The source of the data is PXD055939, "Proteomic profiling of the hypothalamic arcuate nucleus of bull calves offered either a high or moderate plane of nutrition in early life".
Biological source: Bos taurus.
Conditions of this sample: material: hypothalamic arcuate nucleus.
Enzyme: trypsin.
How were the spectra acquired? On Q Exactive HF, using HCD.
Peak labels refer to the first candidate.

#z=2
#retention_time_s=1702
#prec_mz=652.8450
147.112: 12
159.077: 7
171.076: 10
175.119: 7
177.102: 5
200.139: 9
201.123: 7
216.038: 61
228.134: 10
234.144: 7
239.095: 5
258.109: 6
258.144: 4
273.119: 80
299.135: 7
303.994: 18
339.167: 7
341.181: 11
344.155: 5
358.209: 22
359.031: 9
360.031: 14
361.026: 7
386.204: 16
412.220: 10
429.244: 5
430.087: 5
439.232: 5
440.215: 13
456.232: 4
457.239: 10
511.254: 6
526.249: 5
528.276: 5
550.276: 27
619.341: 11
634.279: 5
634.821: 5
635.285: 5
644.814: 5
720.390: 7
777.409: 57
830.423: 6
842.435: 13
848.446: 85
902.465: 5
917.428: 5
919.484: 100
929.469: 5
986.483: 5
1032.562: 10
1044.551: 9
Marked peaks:
ion	m/z
y1+ +K	147.112
y6+	619.341
y7+ +T	720.390
y8+ +G	777.409
y9+ +A	848.446
y10+ +A	919.484
y11+ +I	1032.562
b2+ +TG	159.077
b3+ +N	273.119
b4+ +I	386.204
b5+ +A	457.239
b6+ +A	528.276
y10-NH3+	902.465
b5-H2O+	439.232
b5-NH3+	440.215
b6-NH3+	511.254
a4+	358.209
a5+	429.244
int. NI-CO	200.139
int. NI	228.134
Suggested sequence: TGNIAAGTSTNGIK [firm]
Formula: C53H93N17O21
Matched intensity: 61%
Bond coverage: 8 of 13
Protein match: N(4)-(Beta-N-acetylglucosaminyl)-L-asparaginase (AGA, F1MGY9)
Location: 215-228
Residues the ladder does not order: T1-G2, S9-I13